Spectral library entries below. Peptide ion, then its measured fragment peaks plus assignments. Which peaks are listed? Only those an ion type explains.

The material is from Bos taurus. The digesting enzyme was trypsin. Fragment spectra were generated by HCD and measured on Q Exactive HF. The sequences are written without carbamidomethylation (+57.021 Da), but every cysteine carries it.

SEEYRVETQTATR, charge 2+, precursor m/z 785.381
175.119 95 y1
189.086 13 a2
217.081 24 b2
259.140 17 y2-NH3
346.120 18 b3
612.281 12 b10^2
612.815 100 y10^2
648.243 10 b5-NH3
665.277 20 b5
677.349 73 y6
764.349 28 b6
776.362 34 precursor-H2O^2
776.861 39 precursor-NH3^2
806.391 36 y7
893.389 18 b7
905.453 29 y8
1044.514 13 y9-NH3
1122.498 13 b9
Match confidence: 0.99

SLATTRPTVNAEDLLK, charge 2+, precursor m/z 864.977
129.102 24 y1-H2O
130.085 16 y1-NH3
147.113 44 y1
158.093 4 internal-NA-CO
173.129 30 a2
186.087 4 internal-NA
201.123 33 b2
260.197 40 y2
272.164 10 b3
316.115 7 internal-AED
373.279 17 y3
430.158 7 internal-NAED
488.309 9 y4
521.283 7 b10^2
556.804 8 b11^2
617.340 5 y5
621.335 7 b12^2
630.356 17 b6
670.340 7 b13-NH3^2
678.839 21 b13^2
802.423 4 y7
856.463 20 precursor-NH3^2
927.538 14 b9
1041.566 12 b10
1084.605 5 a11
1099.599 14 y10
1112.608 11 b11
1241.659 18 b12
1356.669 100 b13
1469.757 40 b14
1554.855 18 a15
1582.862 24 b15
Match confidence: 0.99

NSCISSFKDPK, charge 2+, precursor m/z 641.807
120.080 2 immonium F
129.102 18 y1-H2O
130.085 3 y1-NH3
133.043 10 immonium C(cam)
147.113 17 y1
174.087 10 a2
202.082 7 b2
226.156 13 y2-H2O
244.166 100 y2
344.099 5 b3-H2O
345.082 2 b3-NH3
359.187 3 y3
362.113 18 b3
450.232 2 internal-SSFK
475.197 2 b4
478.227 4 internal-SFKD
634.344 4 y5
721.379 5 y6
790.405 3 y7-H2O
808.418 23 y7
921.507 10 y8
1021.435 4 b9-H2O
1022.428 8 b9-NH3
1039.447 28 b9
1081.524 7 y9
Match confidence: 0.99

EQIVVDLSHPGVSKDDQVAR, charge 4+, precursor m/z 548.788
110.071 85 immonium H
175.120 82 y1
230.115 16 a2
240.098 66 b2-H2O
258.110 41 b2
338.178 15 internal-LSH
353.182 28 b3-H2O
473.284 28 y4
503.596 13 y14^3
574.971 13 y16^3
586.306 100 y11^2
588.306 29 y5
654.833 16 y12^2
673.331 18 b19^3
689.338 21 y13-H2O^2
703.333 25 y6
754.890 17 y14^2
755.393 21 y14^2 M+1
812.408 71 y15^2
861.940 47 y16^2
911.460 15 y17^2
918.460 22 y8
1074.537 20 y10
1171.602 95 y11
Match confidence: 0.99